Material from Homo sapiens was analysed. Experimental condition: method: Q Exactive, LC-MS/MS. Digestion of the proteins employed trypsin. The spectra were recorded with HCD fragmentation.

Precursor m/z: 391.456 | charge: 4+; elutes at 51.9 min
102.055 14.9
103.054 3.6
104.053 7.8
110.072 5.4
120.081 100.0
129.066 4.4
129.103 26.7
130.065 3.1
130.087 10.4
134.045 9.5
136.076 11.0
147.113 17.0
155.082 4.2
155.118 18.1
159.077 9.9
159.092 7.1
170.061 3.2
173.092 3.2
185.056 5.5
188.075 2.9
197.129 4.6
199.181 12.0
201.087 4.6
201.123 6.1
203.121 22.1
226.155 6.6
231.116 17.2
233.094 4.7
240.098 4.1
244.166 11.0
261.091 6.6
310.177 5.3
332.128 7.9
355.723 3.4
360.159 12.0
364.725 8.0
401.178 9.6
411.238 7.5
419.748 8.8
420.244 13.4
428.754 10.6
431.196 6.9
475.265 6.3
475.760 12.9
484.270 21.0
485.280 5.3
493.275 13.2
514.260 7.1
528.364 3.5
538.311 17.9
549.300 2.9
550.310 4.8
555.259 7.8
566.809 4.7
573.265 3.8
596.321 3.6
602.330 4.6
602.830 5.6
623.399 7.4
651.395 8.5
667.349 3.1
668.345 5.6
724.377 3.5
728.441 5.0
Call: VMEAFEQAERKPK
Match confidence: 0.99
PTMs: none | Chemical formula: C68H111N19O21S | Intensity explained: 62% | Bond coverage: 9 of 12 | From protein: 2-oxoisovalerate dehydrogenase subunit alpha, mitochondrial (BCKDHA, P12694) | Location: 390-402 | Taxon: Homo sapiens | Residues the ladder does not order: V1-M2, A8-E9, R10-K11
Peak labels: 102.055 [immonium E]; 104.053 [immonium M]; 120.081 [immonium F]; 129.103 [y1-H2O+]; 130.087 [y1-NH3+]; 147.113 [y1+]; 173.092 [int(EA-CO)]; 201.087 [int(EA)]; 203.121 [a2+]; 226.155 [y2-H2O+]; 231.116 [b2+]; 233.094 [int(ME-CO)]; 244.166 [y2+]; 261.091 [int(ME)]; 332.128 [int(MEA)]; 355.723 [y6-H2O++]; 360.159 [b3+]; 364.725 [y6++]; 419.748 [y7-H2O++]; 420.244 [y7-NH3++]; 428.754 [y7++]; 431.196 [b4+]; 484.270 [y8-H2O++]; 485.280 [int(AERK)]; 493.275 [y8++]; 528.364 [y4+]; 566.809 [y9++]; 602.330 [y10++]; 602.830 [y10++ iso1]; 728.441 [y6+]